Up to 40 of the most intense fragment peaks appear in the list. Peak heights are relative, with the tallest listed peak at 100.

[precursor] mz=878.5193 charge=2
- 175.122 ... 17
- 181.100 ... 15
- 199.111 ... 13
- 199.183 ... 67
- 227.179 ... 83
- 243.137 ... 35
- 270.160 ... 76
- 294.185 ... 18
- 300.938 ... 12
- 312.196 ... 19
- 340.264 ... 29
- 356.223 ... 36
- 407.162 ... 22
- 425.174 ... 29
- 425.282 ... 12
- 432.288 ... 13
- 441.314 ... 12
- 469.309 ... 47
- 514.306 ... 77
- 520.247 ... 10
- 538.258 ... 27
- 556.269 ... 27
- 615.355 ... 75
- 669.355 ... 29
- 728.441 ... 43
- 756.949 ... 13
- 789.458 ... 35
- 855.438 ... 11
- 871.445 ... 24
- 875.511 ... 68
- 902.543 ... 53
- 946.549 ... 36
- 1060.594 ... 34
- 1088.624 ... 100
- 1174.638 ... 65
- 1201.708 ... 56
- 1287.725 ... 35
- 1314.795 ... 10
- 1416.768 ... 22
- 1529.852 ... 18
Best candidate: IILELNNAFITPIER [confident]
PTMs: none | Molecular formula: C81H134N20O23 | Monoisotopic mass: 1754.9931 Da | Precursor error: +17.6 ppm | Intensity explained: 62% | Backbone bonds with an ion: 11 of 14 | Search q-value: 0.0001 | Measured neutral mass: 1755.024 Da
Peaks accounted for: 227.179 is b2, 514.306 is y4, 615.355 is y5, 875.511 is y7, 199.183 is a2, 1174.638 is y10, 469.309 is b4, 728.441 is y6, 946.549 is y8, 356.223 is int. ILE, 1287.725 is y11, 243.137 is int. LE, 1060.594 is y9, 340.264 is b3, 1416.768 is y12, 312.196 is int. ITP, 1529.852 is y13, 294.185 is int. ITP-H2O, 175.122 is y1, 181.100 is int. TP-H2O, 199.111 is int. TP, 425.282 is int. ITPI, 441.314 is a4
Likely also present: EDPTLLWINSGVATLK, 2+, precursor 878.99. Ions: 432.288 is y4, 556.269 is b5, 669.355 is b6, 789.458 is y8, 855.438 is b7, 902.543 is y9, 1088.624 is y10, 1201.708 is y11, 1314.795 is y12

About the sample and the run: Sample details: material: bacterial cells; medium: meat simulation medium; time: exponential growth phase. Cleaved with trypsin. Instrument: Q Exactive HF-X, HCD.